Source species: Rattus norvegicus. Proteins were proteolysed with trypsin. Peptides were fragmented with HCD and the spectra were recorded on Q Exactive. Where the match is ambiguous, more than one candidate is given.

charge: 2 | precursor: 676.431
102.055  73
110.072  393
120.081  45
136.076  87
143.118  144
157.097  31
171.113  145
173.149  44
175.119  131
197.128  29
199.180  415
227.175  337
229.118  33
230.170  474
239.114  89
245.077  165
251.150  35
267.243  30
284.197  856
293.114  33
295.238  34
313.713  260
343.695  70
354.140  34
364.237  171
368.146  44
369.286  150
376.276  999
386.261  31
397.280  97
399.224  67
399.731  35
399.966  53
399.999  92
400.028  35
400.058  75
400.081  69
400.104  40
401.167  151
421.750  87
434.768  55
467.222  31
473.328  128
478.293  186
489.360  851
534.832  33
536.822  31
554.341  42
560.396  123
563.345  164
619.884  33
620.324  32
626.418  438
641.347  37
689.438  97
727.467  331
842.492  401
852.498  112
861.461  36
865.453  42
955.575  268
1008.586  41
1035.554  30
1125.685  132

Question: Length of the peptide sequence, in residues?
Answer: Its length is 10 residues.

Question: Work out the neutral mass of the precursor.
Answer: It comes to 1350.847 Da, via (m/z − 1.00728) × 2.

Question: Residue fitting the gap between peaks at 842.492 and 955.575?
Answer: The gap equals 113.083 and corresponds to leucine or isoleucine (L/I), which has a residue mass of 113.084.

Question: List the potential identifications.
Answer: ILGLLDTHLK[TMT6plex] (confidence 0.99)

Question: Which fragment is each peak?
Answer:
110.07	H immonium
143.12	internal LG-CO
171.11	internal LG
199.18	a2
227.18	b2
229.12	internal LD
230.17	intact tag
239.11	internal TH
251.15	internal HL
284.20	b3
354.14	internal DTH
369.29	a4
376.28	y1
397.28	b4
399.22	internal GLLD
421.75	y5^2+
467.22	internal LDTH
478.29	y6^2+
489.36	y2
534.83	y7^2+
554.34	y8-H2O^2+
563.35	y8^2+
619.88	y9^2+
626.42	y3
727.47	y4
842.49	y5
955.58	y6
1125.69	y8